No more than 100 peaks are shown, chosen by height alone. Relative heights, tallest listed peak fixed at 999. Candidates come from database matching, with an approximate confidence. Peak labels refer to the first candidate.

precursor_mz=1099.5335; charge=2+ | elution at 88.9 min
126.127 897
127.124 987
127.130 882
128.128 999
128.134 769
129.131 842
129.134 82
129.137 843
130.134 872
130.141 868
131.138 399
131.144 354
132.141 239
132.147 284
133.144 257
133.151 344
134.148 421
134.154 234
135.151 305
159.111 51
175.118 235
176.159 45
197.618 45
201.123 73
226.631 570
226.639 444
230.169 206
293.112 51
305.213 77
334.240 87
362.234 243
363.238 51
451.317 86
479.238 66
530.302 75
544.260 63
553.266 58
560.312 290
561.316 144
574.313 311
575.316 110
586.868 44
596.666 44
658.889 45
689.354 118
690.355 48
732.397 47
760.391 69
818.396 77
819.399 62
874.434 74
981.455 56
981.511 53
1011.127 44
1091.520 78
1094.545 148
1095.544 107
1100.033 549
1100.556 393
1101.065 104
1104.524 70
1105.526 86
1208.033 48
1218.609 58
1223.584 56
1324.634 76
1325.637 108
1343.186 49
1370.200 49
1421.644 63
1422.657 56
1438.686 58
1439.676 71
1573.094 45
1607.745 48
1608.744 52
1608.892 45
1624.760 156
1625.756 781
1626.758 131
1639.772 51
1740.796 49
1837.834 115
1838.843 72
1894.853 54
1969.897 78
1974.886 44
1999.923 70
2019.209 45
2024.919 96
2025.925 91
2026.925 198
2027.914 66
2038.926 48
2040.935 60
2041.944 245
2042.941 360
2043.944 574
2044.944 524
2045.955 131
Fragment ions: 175.12 y1 | 560.31 y6 | 689.35 y7 | 818.40 y8 | 981.46 y9 | 1094.55 y10 | 1223.58 y11 | 1324.63 y12 | 1438.69 y13 | 1624.76 y14 | 362.23 b1 | 574.31 b3 | 760.39 b4 | 874.43 b5 | 1104.52 b7 | 1421.64 y13-NH3 | 334.24 a1 | 732.40 a4 | 305.21 intact tag | 126.13 reporter | 127.12 reporter | 127.13 reporter | 128.13 reporter | 128.13 reporter | 129.13 reporter | 129.13 reporter | 129.14 reporter | 130.13 reporter | 130.14 reporter | 131.14 reporter | 131.14 reporter | 132.14 reporter | 132.15 reporter | 133.14 reporter | 133.15 reporter | 134.15 reporter | 134.15 reporter | 135.15 reporter | 363.24 b1 M+1 | 561.32 y6 M+1 | 575.32 b3 M+1 | 690.36 y7 M+1 | 819.40 y8 M+1 | 1095.54 y10 M+1 | 1105.53 b7 M+1 | 1325.64 y12 M+1 | 1422.66 y13-NH3 M+1 | 1439.68 y13 M+1
Assignment: [TMTpro]-GPDWNTELYEEGGATVR - firm
Calculated monoisotopic mass: 2197.0612 Da | Error: -4.0 ppm | Explained intensity: 65% | Cleavages seen: 11 of 16 | Source protein: Phosphorylase b kinase regulatory subunit alpha, skeletal muscle isoform (Phka1, P18826) | Location: 792-808 | Organism: Mus musculus | Precursor neutral mass: 2197.052 Da | Order not shown by the fragments: P2-D3, G12-V16

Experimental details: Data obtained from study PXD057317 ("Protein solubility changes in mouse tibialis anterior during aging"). Derived from Mus musculus. The study examines age-related changes in protein solubility (the insoluble proteome) in mouse tibialis anterior muscle. Soluble and insoluble tissue fractions from mice of different ages were labelled with 18-plex TMT, pooled, and fractionated before LC-MS/MS. Sample conditions: material: tibialis anterior muscle; fraction: 42. Digestion was done with trypsin. Fragment spectra were generated by HCD and measured on Orbitrap Exploris 480.